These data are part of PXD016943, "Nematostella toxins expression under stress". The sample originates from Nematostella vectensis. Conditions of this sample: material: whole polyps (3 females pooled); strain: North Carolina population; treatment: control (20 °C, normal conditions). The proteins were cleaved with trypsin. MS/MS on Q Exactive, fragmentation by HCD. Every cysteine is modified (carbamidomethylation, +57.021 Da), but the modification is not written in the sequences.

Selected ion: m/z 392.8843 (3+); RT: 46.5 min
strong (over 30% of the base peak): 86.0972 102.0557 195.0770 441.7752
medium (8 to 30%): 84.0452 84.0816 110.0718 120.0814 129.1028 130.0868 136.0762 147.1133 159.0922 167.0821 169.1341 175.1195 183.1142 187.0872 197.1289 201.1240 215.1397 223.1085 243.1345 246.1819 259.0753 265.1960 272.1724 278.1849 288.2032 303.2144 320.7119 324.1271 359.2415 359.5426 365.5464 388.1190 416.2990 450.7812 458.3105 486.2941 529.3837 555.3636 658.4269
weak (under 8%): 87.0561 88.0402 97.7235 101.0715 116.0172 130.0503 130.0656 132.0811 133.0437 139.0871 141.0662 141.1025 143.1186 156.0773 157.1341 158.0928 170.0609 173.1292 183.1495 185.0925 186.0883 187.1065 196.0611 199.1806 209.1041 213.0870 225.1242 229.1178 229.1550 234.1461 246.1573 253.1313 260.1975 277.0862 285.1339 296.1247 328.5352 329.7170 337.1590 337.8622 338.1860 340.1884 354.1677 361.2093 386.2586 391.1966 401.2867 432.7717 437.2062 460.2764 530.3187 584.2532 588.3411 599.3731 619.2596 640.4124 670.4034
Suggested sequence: EM(ox)ELELIRK, 99%
Formula: C50H89N13O17S
Calculated monoisotopic mass: 1175.6220 Da
Share of listed intensity explained: 40%
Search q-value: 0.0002
Protein match: Dipeptidyl peptidase 2 (NEMVEDRAFT_v1g84126, A7RK54)
Residues: 435-443
Measured neutral mass: 1175.631 Da
Residues the ladder does not order: E1-M2
What each peak is: 84.05 [imm. E-H2O], 84.08 [imm. K-NH3], 86.10 [imm. L/I], 102.06 [a1], 129.10 [y1-H2O], 130.09 [y1-NH3], 147.11 [y1], 213.09 [b2-CH4SO], 259.08 [b2-H2O], 265.20 [y4(2+)], 277.09 [b2], 303.21 [y2], 320.71 [y5-H2O(2+)], 329.72 [y5(2+)], 386.26 [y6(2+)], 388.12 [b3-H2O], 416.30 [y3], 441.78 [y7-H2O(2+)], 450.78 [y7(2+)], 529.38 [y4], 640.41 [y5-H2O], 658.43 [y5]